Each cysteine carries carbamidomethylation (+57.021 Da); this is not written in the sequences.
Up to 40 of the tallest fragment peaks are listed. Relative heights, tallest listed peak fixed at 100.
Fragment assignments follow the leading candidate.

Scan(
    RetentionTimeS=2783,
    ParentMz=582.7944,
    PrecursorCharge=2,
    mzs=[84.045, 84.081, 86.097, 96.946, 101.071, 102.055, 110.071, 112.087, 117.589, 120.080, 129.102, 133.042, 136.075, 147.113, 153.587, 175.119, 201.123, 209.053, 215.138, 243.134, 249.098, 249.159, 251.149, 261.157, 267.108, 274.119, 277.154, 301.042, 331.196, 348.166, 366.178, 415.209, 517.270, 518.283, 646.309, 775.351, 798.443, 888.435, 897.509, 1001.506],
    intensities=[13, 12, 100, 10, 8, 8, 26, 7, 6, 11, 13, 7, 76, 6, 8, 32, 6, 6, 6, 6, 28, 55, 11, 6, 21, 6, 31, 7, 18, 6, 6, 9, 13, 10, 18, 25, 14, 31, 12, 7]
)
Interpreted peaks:
175.119,y1 +R
517.270,y5
646.309,y6 +E
775.351,y7 +E
888.435,y8 +I
1001.506,y9 +L
277.154,b2 +YL
249.159,a2
215.138,int(IE-28)
243.134,int(IE)
84.045,imm E-18
86.097,imm L/I
102.055,imm E
112.087,imm R-17
136.075,imm Y
Peptide: YLIEEGGIDR
Confidence in the match: confident
Modified residues: none
Matched intensity: 61%
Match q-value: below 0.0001
Organism: Nitrospira moscoviensis
Measured neutral mass: 1163.574 Da
Order not fixed by the main ion series: G6-D9

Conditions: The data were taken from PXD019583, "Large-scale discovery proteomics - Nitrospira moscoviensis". Organism of origin: Nitrospira moscoviensis. Recorded for this sample: run type: fraction series; strain: M-1; genome: NZ_CP011801.1; material: cells; medium: NOB mineral salts medium with nitrite; setting: membrane bioreactor, steady state; extract: soluble protein fraction, high pH reversed-phase fractionated; fraction: high pH fraction 8. Enzymatic digestion was performed using trypsin. The spectra were recorded on Q Exactive.